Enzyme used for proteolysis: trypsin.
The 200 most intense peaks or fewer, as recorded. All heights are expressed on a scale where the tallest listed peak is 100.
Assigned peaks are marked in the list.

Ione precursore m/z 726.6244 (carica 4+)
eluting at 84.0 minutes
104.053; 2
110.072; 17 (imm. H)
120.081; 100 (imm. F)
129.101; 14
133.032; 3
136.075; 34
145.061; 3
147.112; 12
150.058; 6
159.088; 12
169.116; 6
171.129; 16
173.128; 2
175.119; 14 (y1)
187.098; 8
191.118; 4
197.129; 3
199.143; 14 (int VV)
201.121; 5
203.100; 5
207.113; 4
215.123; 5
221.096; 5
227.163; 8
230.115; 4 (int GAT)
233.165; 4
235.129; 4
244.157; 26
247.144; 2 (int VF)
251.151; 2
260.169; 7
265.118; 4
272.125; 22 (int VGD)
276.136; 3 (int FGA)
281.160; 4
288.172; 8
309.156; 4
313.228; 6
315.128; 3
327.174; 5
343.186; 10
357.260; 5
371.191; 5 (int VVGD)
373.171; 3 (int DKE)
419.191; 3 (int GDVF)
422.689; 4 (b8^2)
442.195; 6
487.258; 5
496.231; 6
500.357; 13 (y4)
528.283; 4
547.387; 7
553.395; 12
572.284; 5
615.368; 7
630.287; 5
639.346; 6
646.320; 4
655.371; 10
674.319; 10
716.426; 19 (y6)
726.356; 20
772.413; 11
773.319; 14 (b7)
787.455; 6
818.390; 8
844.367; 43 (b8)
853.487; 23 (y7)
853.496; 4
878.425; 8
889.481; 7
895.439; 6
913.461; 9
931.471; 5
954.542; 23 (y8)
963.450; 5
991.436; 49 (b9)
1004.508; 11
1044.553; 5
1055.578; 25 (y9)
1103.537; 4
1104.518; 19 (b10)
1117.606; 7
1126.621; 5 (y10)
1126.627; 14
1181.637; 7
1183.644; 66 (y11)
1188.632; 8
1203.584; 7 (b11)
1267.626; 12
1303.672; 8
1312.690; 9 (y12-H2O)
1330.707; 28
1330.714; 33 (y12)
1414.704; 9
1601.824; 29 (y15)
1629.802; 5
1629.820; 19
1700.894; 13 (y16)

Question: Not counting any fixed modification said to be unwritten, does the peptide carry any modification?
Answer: No, none.

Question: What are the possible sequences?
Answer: DADKEDVAFLVVGDVFGATTHTDLVLR, secure

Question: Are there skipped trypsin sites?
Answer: Missed cleavages: 1; C-terminal to K4.

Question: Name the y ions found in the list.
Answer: y1, y4, y6, y7, y8, y9, y10, y11, y12, y15 and y16.